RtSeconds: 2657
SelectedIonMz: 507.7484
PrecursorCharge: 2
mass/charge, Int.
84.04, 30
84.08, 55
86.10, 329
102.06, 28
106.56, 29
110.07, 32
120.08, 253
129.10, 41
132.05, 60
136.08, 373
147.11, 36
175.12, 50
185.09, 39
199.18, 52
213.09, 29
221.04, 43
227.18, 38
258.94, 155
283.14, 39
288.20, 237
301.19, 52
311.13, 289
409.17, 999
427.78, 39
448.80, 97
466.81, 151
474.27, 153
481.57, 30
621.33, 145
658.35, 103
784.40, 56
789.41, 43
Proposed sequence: ETYFADLR, near certain
PTMs: none; Mass error: +0.4 ppm; Cleavages seen: 5 of 7; Protein: Trafficking protein particle complex II-specific subunit 65 (TRS65, P32893); Protein's organism: Saccharomyces cerevisiae; Observed mass: 1013.482 Da
Identified fragments: 136.08 -> immonium Y, 86.10 -> immonium L/I, 120.08 -> immonium F, 288.20 -> y2, 474.27 -> y4, 621.33 -> y5, 784.40 -> y6, 175.12 -> y1, 84.04 -> immonium E-18, 213.09 -> b2-18, 102.06 -> a1

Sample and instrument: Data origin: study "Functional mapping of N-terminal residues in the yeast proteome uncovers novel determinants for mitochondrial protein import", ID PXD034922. Organism: Saccharomyces cerevisiae. Conditions of this sample: strain: BY4741; material: cells; genotype: MAK3-protein A tagged; treatment: bait Mak3p (NatC); extract: IgG affinity purification of translating ribosomes (sel-TRAP). The peptides result from digestion with trypsin. The instrument in this experiment was Q Exactive; ions were fragmented by HCD.